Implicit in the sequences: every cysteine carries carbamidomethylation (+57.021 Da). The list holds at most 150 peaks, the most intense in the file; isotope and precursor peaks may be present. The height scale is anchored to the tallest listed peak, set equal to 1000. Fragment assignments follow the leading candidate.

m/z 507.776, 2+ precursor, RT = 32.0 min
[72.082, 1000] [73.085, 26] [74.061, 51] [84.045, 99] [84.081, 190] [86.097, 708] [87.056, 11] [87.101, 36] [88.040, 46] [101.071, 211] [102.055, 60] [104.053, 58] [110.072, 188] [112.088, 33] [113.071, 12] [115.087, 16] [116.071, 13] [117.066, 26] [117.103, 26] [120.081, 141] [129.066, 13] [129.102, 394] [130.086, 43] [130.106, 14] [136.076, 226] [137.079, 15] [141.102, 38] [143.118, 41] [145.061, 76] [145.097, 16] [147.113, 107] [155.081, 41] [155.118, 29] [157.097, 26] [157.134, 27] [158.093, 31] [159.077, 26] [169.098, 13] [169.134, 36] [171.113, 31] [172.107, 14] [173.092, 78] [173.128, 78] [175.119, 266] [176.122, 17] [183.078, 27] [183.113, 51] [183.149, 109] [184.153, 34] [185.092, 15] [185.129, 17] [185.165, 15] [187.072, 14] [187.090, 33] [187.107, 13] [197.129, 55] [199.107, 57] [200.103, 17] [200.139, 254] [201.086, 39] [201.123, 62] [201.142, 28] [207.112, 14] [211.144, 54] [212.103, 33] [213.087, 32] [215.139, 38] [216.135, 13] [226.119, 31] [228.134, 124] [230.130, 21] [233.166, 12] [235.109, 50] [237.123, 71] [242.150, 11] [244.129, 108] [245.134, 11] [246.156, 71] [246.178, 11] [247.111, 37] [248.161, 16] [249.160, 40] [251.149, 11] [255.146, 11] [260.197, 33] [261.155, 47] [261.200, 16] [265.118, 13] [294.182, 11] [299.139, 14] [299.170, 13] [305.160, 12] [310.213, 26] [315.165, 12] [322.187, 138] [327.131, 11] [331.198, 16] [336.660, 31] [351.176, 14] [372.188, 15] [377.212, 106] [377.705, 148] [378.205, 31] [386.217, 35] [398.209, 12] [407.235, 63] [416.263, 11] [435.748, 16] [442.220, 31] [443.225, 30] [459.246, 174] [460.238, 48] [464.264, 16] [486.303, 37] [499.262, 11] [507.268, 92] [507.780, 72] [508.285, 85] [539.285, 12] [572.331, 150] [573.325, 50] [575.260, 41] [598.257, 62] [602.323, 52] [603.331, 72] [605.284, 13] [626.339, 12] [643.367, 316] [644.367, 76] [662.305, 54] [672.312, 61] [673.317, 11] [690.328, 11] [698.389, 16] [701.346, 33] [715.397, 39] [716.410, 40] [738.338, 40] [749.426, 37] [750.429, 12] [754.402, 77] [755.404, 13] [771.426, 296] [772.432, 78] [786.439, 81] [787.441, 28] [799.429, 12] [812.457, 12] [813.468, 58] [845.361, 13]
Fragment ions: y1 +R at 175.119, y2 +F at 322.187, y3 +H at 459.246, y4 +L at 572.331, y5 +A at 643.367, y6 +Q at 771.426, y6 2+ at 386.217, y7 2+ +V at 435.748, y8 2+ +G at 464.264, b2 +SG at 145.061, b3 +V at 244.129, b4 +Q at 372.188, y1-NH3 at 158.093, y2-NH3 at 305.160, y3-NH3 at 442.220, y5-NH3 at 626.339, y6-NH3 at 754.402, y6-NH3 2+ at 377.705, b3-H2O at 226.119, b6-NH3 at 539.285, a2 at 117.066, a3 at 216.135, prec-NH3 2+ at 499.262, prec 2+ at 507.780, internal GV-CO at 129.102, internal GV at 157.097, internal AL-CO at 157.134, internal QA-CO at 172.107, internal AL at 185.129, internal QA at 200.103, internal VQ-CO at 200.139, internal VQ at 228.134, internal LH at 251.149, internal VQA at 299.170, immonium V at 72.082, immonium Q-NH3 at 84.045, immonium L/I at 86.097, immonium Q at 101.071, immonium H at 110.072, immonium R-NH3 at 112.088, immonium F at 120.081, immonium V isotope at 73.085, immonium L/I isotope at 87.101, internal GV-CO isotope at 130.106, y1 isotope at 176.122, internal VQ-CO isotope at 201.142, b3 isotope at 245.134, y6-NH3 2+ isotope at 378.205, prec 2+ isotope at 508.285, y5 isotope at 644.367, y6-NH3 isotope at 755.404, y6 isotope at 772.432
Sequence: SGVQALHFR
Confidence: 99%
Chemical formula: C45H71N15O12; Intensity explained: 60%; Bond coverage: 8 of 8; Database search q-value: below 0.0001; Residues whose order the peaks leave open: none

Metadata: Sample: Myxococcus xanthus DK 1622. The sample: strain: DK1622 derivative. Digestion enzyme: trypsin. Spectra were acquired on Q Exactive.